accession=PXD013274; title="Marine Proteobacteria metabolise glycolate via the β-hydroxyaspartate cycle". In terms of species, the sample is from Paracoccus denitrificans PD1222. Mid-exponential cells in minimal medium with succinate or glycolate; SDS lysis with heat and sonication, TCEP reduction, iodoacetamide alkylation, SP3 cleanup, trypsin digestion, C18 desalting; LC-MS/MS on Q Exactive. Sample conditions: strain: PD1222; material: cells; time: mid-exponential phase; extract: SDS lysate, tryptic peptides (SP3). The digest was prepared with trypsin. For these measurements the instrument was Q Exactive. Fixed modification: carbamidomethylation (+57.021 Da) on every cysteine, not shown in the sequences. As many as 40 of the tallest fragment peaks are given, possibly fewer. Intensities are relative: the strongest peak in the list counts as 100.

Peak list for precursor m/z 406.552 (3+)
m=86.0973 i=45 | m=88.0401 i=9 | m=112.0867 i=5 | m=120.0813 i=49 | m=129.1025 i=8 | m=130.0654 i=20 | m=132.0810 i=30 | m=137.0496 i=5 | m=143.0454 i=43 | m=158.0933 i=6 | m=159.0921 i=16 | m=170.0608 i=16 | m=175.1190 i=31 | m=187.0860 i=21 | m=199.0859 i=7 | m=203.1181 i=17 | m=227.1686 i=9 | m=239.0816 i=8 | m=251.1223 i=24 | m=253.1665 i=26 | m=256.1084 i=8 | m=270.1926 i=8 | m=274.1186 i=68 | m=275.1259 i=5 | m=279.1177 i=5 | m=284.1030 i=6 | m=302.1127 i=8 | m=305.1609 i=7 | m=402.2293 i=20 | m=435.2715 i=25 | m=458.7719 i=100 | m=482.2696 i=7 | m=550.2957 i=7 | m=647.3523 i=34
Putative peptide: DWLRPDLFR, near certain
Chemical formula: C57H84N16O14; Calculated monoisotopic mass: 1216.6353 Da; Intensity explained: 64%; Taxon: Paracoccus denitrificans; Neutral mass: 1216.634 Da
Peak labels: [(175.12, "y1"), (435.27, "y3"), (550.30, "y4"), (647.35, "y5"), (402.23, "y6++"), (458.77, "y7++"), (302.11, "b2"), (158.09, "y1-NH3"), (305.16, "y2-NH3"), (284.10, "b2-H2O"), (88.04, "a1"), (274.12, "a2"), (270.19, "int. LR"), (482.27, "int. LRPD"), (86.10, "imm. L/I"), (112.09, "imm. R-NH3"), (120.08, "imm. F"), (159.09, "imm. W")]